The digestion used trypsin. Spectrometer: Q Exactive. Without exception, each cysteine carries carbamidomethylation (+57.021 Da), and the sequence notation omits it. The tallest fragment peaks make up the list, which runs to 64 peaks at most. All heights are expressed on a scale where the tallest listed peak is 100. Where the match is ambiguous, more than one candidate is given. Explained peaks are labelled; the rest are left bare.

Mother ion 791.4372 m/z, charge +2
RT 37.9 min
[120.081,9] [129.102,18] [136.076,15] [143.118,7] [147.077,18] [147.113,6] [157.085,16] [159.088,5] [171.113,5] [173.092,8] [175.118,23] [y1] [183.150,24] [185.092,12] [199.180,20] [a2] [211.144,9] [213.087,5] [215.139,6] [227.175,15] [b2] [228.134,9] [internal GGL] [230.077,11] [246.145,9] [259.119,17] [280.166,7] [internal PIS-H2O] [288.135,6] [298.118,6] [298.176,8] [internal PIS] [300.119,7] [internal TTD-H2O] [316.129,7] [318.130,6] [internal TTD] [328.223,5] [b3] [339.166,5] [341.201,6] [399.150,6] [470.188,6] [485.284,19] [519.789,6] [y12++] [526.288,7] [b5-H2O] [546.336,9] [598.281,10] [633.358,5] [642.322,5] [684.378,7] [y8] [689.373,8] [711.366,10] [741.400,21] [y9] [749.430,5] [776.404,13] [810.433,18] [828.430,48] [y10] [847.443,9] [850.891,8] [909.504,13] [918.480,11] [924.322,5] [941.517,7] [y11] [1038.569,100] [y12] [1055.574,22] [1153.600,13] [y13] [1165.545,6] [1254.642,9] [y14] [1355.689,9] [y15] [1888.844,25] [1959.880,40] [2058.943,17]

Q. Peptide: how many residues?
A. It contains 17 residues.

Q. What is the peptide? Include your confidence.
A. LLTTDPISGGGPAGGLR - 99%